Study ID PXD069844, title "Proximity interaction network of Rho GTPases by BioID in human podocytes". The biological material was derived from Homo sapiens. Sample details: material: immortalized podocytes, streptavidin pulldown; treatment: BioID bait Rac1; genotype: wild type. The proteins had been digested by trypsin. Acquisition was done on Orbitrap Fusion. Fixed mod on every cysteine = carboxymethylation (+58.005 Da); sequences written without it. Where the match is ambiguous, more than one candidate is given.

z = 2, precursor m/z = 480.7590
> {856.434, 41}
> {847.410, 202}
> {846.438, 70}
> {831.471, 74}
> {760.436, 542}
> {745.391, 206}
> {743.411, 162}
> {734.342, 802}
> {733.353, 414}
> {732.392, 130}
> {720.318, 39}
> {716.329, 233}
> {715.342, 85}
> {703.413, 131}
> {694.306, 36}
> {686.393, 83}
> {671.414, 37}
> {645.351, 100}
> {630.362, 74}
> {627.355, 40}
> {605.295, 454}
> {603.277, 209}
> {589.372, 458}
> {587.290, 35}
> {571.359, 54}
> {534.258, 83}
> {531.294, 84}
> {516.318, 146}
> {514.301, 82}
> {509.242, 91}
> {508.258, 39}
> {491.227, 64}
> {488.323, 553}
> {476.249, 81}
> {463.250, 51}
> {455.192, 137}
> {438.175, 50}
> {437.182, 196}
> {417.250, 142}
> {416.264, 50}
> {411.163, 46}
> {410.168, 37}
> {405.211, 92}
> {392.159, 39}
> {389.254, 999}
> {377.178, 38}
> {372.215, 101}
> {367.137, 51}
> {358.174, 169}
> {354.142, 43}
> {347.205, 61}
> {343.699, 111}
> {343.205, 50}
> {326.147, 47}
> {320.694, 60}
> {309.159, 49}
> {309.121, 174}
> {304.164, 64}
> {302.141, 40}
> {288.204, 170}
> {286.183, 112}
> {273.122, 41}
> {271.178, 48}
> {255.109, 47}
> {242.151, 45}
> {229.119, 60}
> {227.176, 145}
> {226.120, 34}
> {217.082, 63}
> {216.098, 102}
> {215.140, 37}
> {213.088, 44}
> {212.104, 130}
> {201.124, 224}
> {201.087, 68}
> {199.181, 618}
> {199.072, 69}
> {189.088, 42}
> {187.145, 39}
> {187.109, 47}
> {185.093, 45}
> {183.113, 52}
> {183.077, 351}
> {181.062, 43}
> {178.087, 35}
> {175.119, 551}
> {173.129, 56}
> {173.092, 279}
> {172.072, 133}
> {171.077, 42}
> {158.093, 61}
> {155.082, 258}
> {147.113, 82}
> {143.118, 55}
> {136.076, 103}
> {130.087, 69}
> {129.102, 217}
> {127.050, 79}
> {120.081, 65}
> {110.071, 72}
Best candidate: EAGNTVTLR
P(correct): 99%
Modified residues: none
Calculated monoisotopic mass: 959.5036 Da
Mass error: -0.2 ppm
Share of listed intensity explained: 38%
Cleavages seen: 8 of 8
Precursor neutral mass: 959.503 Da
Stretches of unproven order: none
Fragment matches:
- y_1-NH3, 158.093
- a_2, 173.092
- y_1, 175.119
- b_2-H2O, 183.077
- b_2, 201.087
- int. GNT-H2O, 255.109
- y_2-NH3, 271.178
- int. GNT, 273.122
- y_5-H2O 2+, 286.183
- y_2, 288.204
- y_6-H2O 2+, 343.205
- y_6-NH3 2+, 343.699
- b_4-H2O, 354.142
- y_3, 389.254
- b_5-H2O, 455.192
- y_4, 488.323
- y_5-H2O, 571.359
- y_5, 589.372
- y_6-NH3, 686.393
- y_6, 703.413
- y_7-NH3, 743.411
- y_7, 760.436
- y_8, 831.471